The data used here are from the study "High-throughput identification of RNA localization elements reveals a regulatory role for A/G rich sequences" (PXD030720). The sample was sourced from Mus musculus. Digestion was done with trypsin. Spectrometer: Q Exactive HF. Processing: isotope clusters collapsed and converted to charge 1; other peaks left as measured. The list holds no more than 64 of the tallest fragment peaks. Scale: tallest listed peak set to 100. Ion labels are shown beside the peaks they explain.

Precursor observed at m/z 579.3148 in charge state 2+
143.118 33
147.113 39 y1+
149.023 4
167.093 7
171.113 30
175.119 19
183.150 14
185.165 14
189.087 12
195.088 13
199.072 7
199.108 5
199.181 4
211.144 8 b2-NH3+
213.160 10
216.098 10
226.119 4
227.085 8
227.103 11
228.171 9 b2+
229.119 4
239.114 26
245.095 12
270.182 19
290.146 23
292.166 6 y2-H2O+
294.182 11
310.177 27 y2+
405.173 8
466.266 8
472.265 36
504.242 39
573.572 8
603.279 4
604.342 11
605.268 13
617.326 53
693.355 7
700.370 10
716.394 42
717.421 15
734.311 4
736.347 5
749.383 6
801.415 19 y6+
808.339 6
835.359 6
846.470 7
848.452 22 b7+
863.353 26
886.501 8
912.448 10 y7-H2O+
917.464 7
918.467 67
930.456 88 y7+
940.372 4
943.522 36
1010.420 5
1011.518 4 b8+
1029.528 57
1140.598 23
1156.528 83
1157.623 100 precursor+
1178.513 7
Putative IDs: {"VKEIYNTYK": "low", "VKELYNTYK": "low"}
Mass alone cannot separate the I and L versions.